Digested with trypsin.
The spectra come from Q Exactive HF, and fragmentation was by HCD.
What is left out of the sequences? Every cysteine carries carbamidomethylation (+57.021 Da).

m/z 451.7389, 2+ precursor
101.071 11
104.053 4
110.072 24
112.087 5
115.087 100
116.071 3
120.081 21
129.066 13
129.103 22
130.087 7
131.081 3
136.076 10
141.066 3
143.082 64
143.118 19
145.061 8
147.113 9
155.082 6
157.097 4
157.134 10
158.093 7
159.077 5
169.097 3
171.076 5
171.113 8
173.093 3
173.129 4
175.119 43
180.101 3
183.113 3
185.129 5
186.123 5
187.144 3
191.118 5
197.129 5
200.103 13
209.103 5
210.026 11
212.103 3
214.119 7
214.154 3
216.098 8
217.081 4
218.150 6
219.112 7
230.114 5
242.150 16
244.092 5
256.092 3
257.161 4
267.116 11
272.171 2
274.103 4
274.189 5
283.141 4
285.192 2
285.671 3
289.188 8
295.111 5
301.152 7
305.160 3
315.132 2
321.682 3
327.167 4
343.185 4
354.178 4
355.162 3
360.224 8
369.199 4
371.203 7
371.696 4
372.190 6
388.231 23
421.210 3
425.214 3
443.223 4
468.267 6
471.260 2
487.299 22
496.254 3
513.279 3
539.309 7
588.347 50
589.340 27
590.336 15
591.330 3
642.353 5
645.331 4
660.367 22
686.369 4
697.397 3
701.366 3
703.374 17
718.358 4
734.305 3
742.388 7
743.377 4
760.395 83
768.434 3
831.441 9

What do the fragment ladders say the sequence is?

Precursor m/z = 451.7389, charge = 2+, neutral mass = 901.463 Da.

For the y series, read from the C-terminus and start from water plus a proton (19.018):
y1 175.119: +156.101 = R
y2 274.189: +99.070 = V
y3 388.231: +114.042 = N
y4 487.299: +99.068 = V
y5 588.347: +101.048 = T
y6 703.374: +115.027 = D
y7 760.395: +57.021 = G
y8 831.441: +71.046 = A
The last y ion falls 71.03 short of MH+, which corresponds to A

b ladder as read from the N-terminus, with a proton (1.007) as the base:
b2 143.082: +142.075 = possibly A + A
b3 200.103: +57.021 = G
b4 315.132: +115.029 = D

Spectrum assigned to AAGDTVNVR (calc. 901.462 Da).

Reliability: near certain, 99%
Peak annotations: 115.087 -> a2 | 760.395 -> y7 | 143.082 -> b2 | 588.347 -> y5 | 175.119 -> y1 | 388.231 -> y3 | 487.299 -> y4 | 703.374 -> y6 | 129.066 -> int. AG | 200.103 -> b3 | 101.071 -> int. AG-28 | 831.441 -> y8 | 371.203 -> y3-17 | 158.093 -> y1-17 | 214.119 -> int. VN | 742.388 -> y7-18 | 372.190 -> y7-17^2+ | 186.123 -> int. VN-28 | 244.092 -> int. AGD | 274.189 -> y2 | 112.087 -> immonium R-17 | 443.223 -> p-17^2+ | 274.103 -> int. GDT | 217.081 -> int. DT | 371.696 -> y7-18^2+ | 343.185 -> y6-18^2+ | 257.161 -> y2-17 | 256.092 -> int. GDT-18 | 285.671 -> y5-18^2+ | 315.132 -> b4